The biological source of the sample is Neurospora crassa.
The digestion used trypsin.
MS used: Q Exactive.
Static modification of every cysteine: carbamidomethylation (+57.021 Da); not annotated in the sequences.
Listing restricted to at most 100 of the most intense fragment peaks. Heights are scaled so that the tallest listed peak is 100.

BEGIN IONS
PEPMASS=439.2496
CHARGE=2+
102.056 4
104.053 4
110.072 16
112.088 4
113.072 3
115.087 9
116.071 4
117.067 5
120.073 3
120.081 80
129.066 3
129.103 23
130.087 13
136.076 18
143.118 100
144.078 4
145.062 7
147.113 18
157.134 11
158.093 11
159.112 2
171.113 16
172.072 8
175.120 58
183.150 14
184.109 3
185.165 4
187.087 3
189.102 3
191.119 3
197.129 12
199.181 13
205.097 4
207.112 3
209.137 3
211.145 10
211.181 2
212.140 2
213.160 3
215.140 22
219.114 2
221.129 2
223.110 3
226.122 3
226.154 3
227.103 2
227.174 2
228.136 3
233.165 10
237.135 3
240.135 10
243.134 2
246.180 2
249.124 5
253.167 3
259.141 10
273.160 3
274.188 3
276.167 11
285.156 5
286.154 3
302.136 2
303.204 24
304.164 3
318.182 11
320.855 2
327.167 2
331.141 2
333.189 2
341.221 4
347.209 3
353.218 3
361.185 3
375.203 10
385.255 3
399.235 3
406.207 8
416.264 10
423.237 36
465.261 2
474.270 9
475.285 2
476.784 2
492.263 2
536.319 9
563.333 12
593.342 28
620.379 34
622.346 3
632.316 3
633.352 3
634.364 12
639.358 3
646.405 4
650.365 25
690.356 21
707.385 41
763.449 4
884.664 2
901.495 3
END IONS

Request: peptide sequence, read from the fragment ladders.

For the precursor at m/z 439.2496 in charge state 2+, the neutral mass is 876.485 Da.

y series, read from the C-terminus, starting from water plus a proton (19.018):
y1 175.120: +156.102 = R
y2 276.167: +101.047 = T
y3 423.237: +147.070 = F
y4 536.319: +113.082 = L/I
y5 593.342: +57.023 = G
y6 707.385: +114.043 = N
Difference between MH+ and the last y ion: 170.11 = a gap consistent with A + V, or G + L/I

b series read N-terminus first; origin at a proton (1.007):
b2 171.113: +170.106 = a gap consistent with A + V, or G + L/I
b3 285.156: +114.043 = N

What the steps support is <gap 170.106>NGLFTR; they leave the rest open. I and L are not distinguished.

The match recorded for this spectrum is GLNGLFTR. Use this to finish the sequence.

170.106: GL, 170.106 by calculation
The peptide's calculated mass is 876.482 Da.

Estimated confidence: firm, 99%
Marked peaks: 143.12 is a2 | 120.08 is F immonium | 175.12 is y1 | 707.39 is y6 | 423.24 is y3 | 593.34 is y5 | 690.36 is y6-17 | 171.11 is b2 | 158.09 is y1-17 | 276.17 is y2 | 318.18 is internal GLF | 259.14 is y2-17 | 536.32 is y4 | 172.07 is internal NG | 406.21 is y3-17 | 249.12 is internal FT | 285.16 is b3 | 144.08 is internal NG-28 | 112.09 is R-17 immonium | 228.14 is internal LN | 221.13 is internal FT-28